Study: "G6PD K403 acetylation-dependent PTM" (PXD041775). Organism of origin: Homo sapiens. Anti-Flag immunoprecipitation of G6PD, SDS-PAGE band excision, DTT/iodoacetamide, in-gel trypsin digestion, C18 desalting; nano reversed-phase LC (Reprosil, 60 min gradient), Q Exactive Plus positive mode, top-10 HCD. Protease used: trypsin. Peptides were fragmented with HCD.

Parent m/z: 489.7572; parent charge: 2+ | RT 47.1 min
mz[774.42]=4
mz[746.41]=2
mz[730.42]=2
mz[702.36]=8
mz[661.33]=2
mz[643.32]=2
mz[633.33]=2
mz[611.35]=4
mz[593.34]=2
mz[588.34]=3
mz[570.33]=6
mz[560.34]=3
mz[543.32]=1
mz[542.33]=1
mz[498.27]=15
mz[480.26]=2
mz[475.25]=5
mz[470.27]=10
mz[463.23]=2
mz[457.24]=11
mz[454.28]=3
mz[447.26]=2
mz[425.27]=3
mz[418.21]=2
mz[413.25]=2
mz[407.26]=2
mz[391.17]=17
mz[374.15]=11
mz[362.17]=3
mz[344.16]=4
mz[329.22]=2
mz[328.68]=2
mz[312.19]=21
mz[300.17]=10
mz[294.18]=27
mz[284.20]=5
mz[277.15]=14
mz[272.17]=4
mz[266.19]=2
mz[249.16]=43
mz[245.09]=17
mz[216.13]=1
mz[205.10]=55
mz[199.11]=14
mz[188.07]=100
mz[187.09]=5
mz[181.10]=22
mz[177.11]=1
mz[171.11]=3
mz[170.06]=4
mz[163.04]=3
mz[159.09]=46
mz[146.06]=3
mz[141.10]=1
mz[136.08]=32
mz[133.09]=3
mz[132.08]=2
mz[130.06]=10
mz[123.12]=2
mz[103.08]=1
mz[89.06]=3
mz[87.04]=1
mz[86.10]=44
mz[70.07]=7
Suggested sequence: IYPTIWW - 90%
PTMs: none; Monoisotopic mass: 977.5011 Da; Matched intensity: 66%; Protein: Glucose-6-phosphate 1-dehydrogenase (G6PD, P11413); Organism: Homo sapiens; Measured neutral mass: 977.500 Da
Ions assigned:
70.07: imm P
86.10: imm L/I
136.08: imm Y
159.09: imm W
171.11: internal PT-CO
181.10: internal PT-H2O
187.09: y1-H2O
199.11: internal PT
205.10: y1
249.16: a2
272.17: internal IW-CO
277.15: b2
294.18: internal PTI-H2O
300.17: internal IW
312.19: internal PTI
344.16: internal YPT-H2O
362.17: internal YPT
391.17: y2
447.26: a4
457.24: b4-H2O
475.25: b4
498.27: internal PTIW
560.34: a5
570.33: b5-H2O
588.34: b5
702.36: y5
774.42: b6